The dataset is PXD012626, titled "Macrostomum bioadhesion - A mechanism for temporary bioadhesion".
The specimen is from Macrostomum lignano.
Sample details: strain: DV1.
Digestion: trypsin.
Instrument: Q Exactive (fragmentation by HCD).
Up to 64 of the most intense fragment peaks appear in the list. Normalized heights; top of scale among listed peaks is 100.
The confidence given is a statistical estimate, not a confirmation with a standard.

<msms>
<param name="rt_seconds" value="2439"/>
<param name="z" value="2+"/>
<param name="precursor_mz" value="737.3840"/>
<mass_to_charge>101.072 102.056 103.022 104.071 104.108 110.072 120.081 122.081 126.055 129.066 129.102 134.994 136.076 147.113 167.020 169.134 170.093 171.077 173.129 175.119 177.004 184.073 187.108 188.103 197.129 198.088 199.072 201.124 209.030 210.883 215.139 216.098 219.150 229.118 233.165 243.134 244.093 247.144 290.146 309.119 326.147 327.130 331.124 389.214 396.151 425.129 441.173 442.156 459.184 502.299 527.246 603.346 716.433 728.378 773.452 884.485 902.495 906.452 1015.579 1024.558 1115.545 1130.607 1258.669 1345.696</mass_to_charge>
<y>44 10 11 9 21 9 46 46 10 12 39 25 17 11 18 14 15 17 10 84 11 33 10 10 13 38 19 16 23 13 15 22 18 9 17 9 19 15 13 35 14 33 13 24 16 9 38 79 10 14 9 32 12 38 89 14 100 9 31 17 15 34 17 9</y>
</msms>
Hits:
  QSQDIEGLTIVDR (confidence 99%)
Share of listed intensity explained: 61%
Cleavages seen: 12 of 12
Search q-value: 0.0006
Measured neutral mass: 1472.753 Da
Order taken from the database: none
Peaks accounted for: 101.07: a1, 102.06: imm(E), 175.12: y1, 188.10: a2, 197.13: int(LT-18), 198.09: b2-18, 199.07: b2-17, 201.12: int(DI-28), 215.14: int(LT), 216.10: b2, 229.12: int(DI), 243.13: int(IE), 244.09: int(QD), 290.15: y2, 326.15: b3-18, 327.13: b3-17, 331.12: int(SQD), 389.21: y3, 441.17: b4-18, 442.16: b4-17, 459.18: b4, 502.30: y4, 603.35: y5, 716.43: y6, 728.38: parent-18(2+), 773.45: y7, 884.49: y8-18, 902.50: y8, 1015.58: y9, 1130.61: y10, 1258.67: y11, 1345.70: y12